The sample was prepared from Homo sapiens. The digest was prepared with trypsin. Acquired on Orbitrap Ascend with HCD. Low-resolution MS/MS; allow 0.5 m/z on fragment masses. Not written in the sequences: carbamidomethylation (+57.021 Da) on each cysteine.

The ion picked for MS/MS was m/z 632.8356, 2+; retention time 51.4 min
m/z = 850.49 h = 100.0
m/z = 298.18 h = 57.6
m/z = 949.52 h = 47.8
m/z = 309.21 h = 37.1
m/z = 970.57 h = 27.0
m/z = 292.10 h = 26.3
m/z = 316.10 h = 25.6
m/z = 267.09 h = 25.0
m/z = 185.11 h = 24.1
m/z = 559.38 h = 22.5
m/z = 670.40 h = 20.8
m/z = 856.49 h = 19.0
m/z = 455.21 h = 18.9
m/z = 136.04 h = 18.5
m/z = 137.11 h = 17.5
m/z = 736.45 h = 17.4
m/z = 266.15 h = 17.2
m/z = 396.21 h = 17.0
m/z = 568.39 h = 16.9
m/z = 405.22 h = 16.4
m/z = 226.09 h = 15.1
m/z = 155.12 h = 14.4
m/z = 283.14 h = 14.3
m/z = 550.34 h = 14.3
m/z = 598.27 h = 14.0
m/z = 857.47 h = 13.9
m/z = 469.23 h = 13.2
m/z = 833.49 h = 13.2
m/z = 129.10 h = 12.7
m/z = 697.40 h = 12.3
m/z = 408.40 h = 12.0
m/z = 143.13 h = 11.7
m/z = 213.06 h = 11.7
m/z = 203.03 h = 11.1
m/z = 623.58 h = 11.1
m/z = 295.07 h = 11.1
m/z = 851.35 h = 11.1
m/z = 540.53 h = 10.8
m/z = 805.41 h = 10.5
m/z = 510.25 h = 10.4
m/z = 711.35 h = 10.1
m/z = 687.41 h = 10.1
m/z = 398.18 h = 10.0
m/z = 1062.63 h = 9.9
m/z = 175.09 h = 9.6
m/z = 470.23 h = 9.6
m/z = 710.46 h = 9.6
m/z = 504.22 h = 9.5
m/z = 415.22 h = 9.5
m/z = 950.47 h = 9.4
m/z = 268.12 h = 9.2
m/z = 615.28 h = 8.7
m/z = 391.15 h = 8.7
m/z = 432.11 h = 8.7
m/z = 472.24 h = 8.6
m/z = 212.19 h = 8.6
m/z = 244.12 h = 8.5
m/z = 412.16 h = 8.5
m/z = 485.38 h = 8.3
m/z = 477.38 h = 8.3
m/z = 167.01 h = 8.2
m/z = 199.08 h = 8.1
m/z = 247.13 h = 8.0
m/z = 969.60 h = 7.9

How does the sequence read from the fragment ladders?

The precursor ion at m/z 632.8356 carries charge 2+, so its neutral mass is 1263.657 Da.

The y series is read from the C-terminus and starts from water plus a proton (19.018):
y? 155.12: +136.10 = a stretch that the mass alone does not identify
y? 283.14: +128.02 = K/Q
y? 396.21: +113.07 = L/I
y? 559.38: +163.17 = Y
y? 687.41: +128.03 = K/Q
y? 850.49: +163.08 = Y
y? 949.52: +99.03 = V
y? 1062.63: +113.11 = L/I
Step from the last y ion to MH+: 202.03 = perhaps A + M, or D + S, or T + T (order unknown)

b series, N-terminal end first, starting from the mass of a proton (1.007):
b2 203.03: +202.02 = perhaps A + M, or D + S, or T + T (order unknown)
b3 316.10: +113.07 = L/I
b4 415.22: +99.12 = V

So far the sequence reads (202.02 Da)LVY(K/Q)YL(K/Q)(136.10 Da), with masses in place of the unread parts. L is written for L/I.

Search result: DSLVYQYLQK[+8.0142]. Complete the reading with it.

Gap 202.02 -> DS (202.059)
Gap 136.10 -> K[+8.0142] (136.109)
Whole peptide: calculated 1263.659 Da, measured 1263.657.

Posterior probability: 99%
Ions assigned: 155.12 is y1, 283.14 is y2, 396.21 is y3, 559.38 is y4, 687.41 is y5, 850.49 is y6, 949.52 is y7, 1062.63 is y8, 203.03 is b2, 316.10 is b3, 415.22 is b4, 266.15 is y2-NH3, 670.40 is y5-NH3, 185.11 is b2-H2O, 298.18 is b3-H2O, 175.09 is a2, 136.04 is imm. Y, 950.47 is y7 iso1